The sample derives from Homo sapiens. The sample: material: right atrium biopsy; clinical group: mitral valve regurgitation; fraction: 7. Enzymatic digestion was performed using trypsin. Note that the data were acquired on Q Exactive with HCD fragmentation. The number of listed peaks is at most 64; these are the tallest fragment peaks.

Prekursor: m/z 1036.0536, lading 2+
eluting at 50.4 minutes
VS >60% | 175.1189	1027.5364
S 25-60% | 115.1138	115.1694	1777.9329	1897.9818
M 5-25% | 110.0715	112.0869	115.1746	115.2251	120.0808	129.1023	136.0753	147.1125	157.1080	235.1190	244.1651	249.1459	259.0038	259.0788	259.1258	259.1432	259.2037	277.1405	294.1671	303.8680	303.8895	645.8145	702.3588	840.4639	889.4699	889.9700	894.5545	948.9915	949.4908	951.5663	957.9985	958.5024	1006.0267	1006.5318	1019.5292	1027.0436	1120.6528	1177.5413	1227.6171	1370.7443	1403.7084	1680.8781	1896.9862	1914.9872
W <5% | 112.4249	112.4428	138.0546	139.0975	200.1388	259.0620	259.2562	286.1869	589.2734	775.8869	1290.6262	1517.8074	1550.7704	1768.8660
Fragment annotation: 175.1189 [y1], 894.5545 [y7], 1370.7443 [y11], 1517.8074 [y12], 1680.8781 [y13], 1777.9329 [y14], 889.4699 [y14 2+], 1914.9872 [y15], 957.9985 [y15 2+], 294.1671 [b2], 1177.5413 [b9], 589.2734 [b9 2+], 1290.6262 [b10], 645.8145 [b10 2+], 1403.7084 [b11], 702.3588 [b11 2+], 1550.7704 [b12], 775.8869 [b12 2+], 1896.9862 [b15], 948.9915 [b15 2+], 157.1080 [y1-H2O], 286.1869 [y2-NH3], 949.4908 [y15-NH3 2+], 277.1405 [b2-NH3], 1027.0436 [prec-H2O 2+], 1027.5364 [prec-NH3 2+], 200.1388 [int(AK)], 235.1190 [int(HP)], 110.0715 [immonium H], 112.0869 [immonium R-NH3], 120.0808 [immonium F], 136.0753 [immonium Y], 889.9700 [y14 2+ iso1], 958.5024 [y15 2+ iso1], 1897.9818 [b15 iso1]
Candidate sequences:
1) RHPYFYAP(+15.99)ELLFFAKR 25%